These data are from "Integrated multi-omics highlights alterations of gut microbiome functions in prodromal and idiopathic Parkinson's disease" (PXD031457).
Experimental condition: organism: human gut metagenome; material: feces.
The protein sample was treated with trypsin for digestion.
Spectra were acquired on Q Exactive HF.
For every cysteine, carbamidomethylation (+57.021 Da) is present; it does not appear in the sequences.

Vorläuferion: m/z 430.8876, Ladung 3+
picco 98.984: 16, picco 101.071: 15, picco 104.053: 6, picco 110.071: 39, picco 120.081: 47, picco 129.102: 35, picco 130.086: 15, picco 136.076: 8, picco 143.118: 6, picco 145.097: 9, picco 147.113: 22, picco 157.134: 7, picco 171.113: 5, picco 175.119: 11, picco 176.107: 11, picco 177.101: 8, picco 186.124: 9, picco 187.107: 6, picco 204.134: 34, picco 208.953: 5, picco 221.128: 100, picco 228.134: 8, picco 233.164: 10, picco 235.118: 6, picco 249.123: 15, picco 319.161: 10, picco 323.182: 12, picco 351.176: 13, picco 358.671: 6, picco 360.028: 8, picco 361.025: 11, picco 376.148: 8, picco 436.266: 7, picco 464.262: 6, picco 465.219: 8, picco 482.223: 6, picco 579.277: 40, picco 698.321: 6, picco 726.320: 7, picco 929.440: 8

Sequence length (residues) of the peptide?
Residue count: 12.

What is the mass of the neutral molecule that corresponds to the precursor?
Taking the proton mass 1.00728 off the m/z and then multiplying by 3 gives 1289.641 Da.

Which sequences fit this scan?
TFIGGVHPYDGK
Confidence: near certain, 99%

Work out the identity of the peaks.
H immonium 110.071
F immonium 120.081
y1-H2O 129.102
y1-NH3 130.086
Y immonium 136.076
internal IG-CO 143.118
y1 147.113
internal IG 171.113
y2-H2O 186.124
y2-NH3 187.107
y2 204.134
a2 221.128
internal IGG 228.134
internal HP 235.118
b2 249.123
y3 319.161
internal GGVH 351.176
y6 2+ 358.671
internal PYD 376.148
y4 482.223
y5 579.277
y6-H2O 698.321
y9 929.440

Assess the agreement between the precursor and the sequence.
The computed m/z is 430.8874; the error is therefore +0.4 ppm.

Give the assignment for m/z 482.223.
m/z 482.223 corresponds to y4, i.e. the last 4 residues (YDGK), charge 1+.

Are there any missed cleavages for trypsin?
Zero missed sites.

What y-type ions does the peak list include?
y1, y2, y3, y4, y5, y6 and y9.